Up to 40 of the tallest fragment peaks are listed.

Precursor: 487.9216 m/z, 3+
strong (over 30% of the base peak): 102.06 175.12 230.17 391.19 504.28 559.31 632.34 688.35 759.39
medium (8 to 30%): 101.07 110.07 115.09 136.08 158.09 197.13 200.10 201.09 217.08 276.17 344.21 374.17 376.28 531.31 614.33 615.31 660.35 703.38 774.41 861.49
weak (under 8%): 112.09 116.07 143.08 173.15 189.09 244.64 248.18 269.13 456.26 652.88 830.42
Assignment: [TMT6plex]-NSGAEAAQLSER
Estimated confidence: 0.99
Formula: C56[13C]4H101N18[15N]O23
Theoretical neutral mass: 1460.7422 Da
Error: +0.5 ppm
Explained intensity: 86%
Order taken from the database: S2-A4, S10-E11
Marked peaks: imm. Q 101.07; imm. E 102.06; imm. R-17 112.09; internal AA-28 115.09; internal AA 143.08; y1-17 158.09; y1 175.12; internal SE-28 189.09; internal AQ 200.10; internal AE 201.09; internal SE 217.08; cleaved tag 230.17; b1 344.21; y3-17 374.17; y3 391.19; y4 504.28; a4 531.31; b4 559.31; y5-18 614.33; y5-17 615.31; y5 632.34; a5 660.35; b5 688.35; y6 703.38; b6 759.39; y7 774.41; b7 830.42

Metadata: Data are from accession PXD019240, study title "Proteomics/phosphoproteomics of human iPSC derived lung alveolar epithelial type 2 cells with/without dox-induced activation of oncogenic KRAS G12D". Organism: Homo sapiens. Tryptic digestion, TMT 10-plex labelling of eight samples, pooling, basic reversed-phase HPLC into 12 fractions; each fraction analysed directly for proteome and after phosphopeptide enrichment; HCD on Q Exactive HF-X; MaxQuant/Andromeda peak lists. The sample: strain: iPSC line with NKX2-1 GFP and SFTPC tdTomato reporters; material: iPSC-derived alveolar epithelial type 2 cells; genotype: doxycycline-inducible KRAS G12D in AAVS1; extract: whole proteome; tmt mix: doxycycline vs vehicle. Protein digestion was performed with trypsin. Spectra were acquired on Q Exactive HF-X. The software merged each recognised isotope cluster into one peak at charge 1.